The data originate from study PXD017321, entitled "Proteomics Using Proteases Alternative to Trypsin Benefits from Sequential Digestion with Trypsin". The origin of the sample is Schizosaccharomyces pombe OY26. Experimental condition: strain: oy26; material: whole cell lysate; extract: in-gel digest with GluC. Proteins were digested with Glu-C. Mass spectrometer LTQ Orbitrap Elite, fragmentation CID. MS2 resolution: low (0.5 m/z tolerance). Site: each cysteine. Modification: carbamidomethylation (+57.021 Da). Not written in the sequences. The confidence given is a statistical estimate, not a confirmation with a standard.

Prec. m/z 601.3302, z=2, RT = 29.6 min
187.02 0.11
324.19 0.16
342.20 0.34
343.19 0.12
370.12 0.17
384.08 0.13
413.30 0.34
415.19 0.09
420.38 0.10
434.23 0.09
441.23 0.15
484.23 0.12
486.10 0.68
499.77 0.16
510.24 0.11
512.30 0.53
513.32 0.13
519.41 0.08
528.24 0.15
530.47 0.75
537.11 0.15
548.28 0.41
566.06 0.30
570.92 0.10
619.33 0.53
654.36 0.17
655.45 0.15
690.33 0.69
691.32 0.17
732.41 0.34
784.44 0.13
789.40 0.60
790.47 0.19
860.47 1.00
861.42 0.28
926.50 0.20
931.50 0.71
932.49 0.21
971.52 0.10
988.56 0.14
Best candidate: AAKAAVAANGTKE - 99%
Modifications: none; Calculated mass: 1200.6463 Da; Error: -0.3 ppm; Bonds covered: 10 of 12; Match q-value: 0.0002; Protein: Protein gar2 (gar2, P41891); Protein's organism: Schizosaccharomyces pombe; Measured neutral mass: 1200.646 Da
Marked peaks: 324.19 (b4-H2O); 342.20 (b4); 413.30 (b5); 434.23 (y4); 512.30 (b6); 513.32 (b6+i); 530.47 (y11(2+)); 548.28 (y5); 566.06 (y12(2+)); 619.33 (y6); 654.36 (b8); 690.33 (y7); 691.32 (y7+i); 789.40 (y8); 790.47 (y8+i); 860.47 (y9); 861.42 (y9+i); 926.50 (b11); 931.50 (y10); 932.49 (y10+i)